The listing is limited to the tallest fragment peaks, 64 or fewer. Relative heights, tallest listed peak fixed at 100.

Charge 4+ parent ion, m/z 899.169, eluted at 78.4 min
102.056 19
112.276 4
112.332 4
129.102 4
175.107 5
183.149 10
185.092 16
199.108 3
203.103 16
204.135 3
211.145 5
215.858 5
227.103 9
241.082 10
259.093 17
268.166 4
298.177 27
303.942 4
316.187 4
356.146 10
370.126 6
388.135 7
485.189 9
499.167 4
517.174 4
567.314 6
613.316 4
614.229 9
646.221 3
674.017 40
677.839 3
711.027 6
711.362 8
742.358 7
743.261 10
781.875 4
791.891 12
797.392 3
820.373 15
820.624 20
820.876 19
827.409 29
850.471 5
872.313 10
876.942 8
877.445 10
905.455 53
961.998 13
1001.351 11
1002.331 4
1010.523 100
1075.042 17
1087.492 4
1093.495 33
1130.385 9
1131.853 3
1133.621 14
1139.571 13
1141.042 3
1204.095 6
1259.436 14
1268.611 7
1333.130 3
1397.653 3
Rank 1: TTIPEEEEEEEEEPIGVAVEEERFHQQGAPR
Estimated confidence: 99%
Competing matches: none found
Chemical formula: C152H233N41O60 | Matched intensity: 80% | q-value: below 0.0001 | Protein: Lamin-B1 (Lmnb1, P14733) | Position in protein: 549-579 | Order not fixed by the main ion series: P4-E7, E22-R31
Assigned peaks: 1010.523 = y18 2+; 905.455 = y16 2+; 674.017 = y18 3+; 1093.495 = y28 3+; 827.409 = y14 2+; 298.177 = b3-H2O; 820.624 = y28 4+ iso1; 820.876 = y28 4+ iso2; 102.056 = E immonium; 259.093 = internal-EE; 1075.042 = y19 2+; 203.103 = b2; 185.092 = b2-H2O; 820.373 = y28 4+; 961.998 = y17 2+; 1139.571 = y20 2+; 791.891 = y13 2+; 877.445 = y15 2+ iso1; 241.082 = internal-EE-H2O; 356.146 = internal-PEE; 183.149 = internal-IP-CO; 614.229 = internal-PEEEE; 485.189 = internal-PEEE; 227.103 = internal-PE; 876.942 = y15 2+; 388.135 = internal-EEE; 1268.611 = y22 2+; 742.358 = y12 2+; 370.126 = internal-EEE-H2O; 1204.095 = y21 2+; 211.145 = internal-IP; 175.107 = a2; 268.166 = internal-PIG; 316.187 = b3; 613.316 = y10 2+; 1333.130 = y23 2+; 199.108 = internal-PE-CO; 677.839 = y11 2+; 1397.653 = y24 2+

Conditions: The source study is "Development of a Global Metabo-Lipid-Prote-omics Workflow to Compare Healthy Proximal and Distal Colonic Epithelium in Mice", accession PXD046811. The sample is from Mus musculus. The sample: genotype: wild type; health: healthy. Peptides were produced with trypsin as the protease. MS instrument: Q Exactive HF-X | fragmentation: HCD.